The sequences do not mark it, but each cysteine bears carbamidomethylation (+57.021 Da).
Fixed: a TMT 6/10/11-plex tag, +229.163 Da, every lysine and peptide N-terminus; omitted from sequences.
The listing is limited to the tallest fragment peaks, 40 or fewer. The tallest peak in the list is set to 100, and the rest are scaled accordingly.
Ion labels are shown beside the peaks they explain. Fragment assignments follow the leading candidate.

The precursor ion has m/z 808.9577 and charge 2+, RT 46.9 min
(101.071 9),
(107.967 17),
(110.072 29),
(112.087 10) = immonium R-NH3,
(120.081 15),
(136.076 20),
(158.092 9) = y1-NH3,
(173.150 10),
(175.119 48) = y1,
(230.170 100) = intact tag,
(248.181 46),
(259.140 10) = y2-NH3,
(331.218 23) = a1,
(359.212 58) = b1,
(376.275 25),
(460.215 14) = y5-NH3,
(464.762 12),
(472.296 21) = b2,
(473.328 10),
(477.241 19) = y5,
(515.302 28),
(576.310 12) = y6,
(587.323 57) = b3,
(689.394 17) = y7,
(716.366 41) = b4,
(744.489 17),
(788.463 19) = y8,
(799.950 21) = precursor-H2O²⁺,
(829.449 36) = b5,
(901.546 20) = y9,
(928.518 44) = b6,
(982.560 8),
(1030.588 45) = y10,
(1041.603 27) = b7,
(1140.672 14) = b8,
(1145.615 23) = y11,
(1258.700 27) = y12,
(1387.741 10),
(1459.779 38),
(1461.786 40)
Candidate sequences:
1) EIDEIVLVGGSTR: high, 99%
PTMs: only the fixed ones
Chemical formula: C67[13C]4H122N17[15N]O24
Monoisotopic mass: 1615.8984 Da
Explained intensity: 68%
Backbone bonds with an ion: 9 of 12
Observed mass: 1615.901 Da
Stretches of unproven order: G9-T12

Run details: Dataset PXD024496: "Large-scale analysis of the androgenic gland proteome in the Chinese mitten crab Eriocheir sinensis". The sample analysed here came from Eriocheir sinensis. Proteome profiling of the androgenic gland of the Chinese mitten crab, part of a genome project that combined multiple omics to study sexual development. Androgenic gland samples from three crabs were analysed with no experimental groups. Androgenic glands ground in liquid nitrogen, sonicated in lysis buffer, proteins digested; peptides likely fractionated and analysed by LC-MS/MS on a Q Exactive HF. Experimental condition: material: androgenic gland. Protein cleavage by trypsin. The instrument was Q Exactive HF, and the fragmentation method was HCD.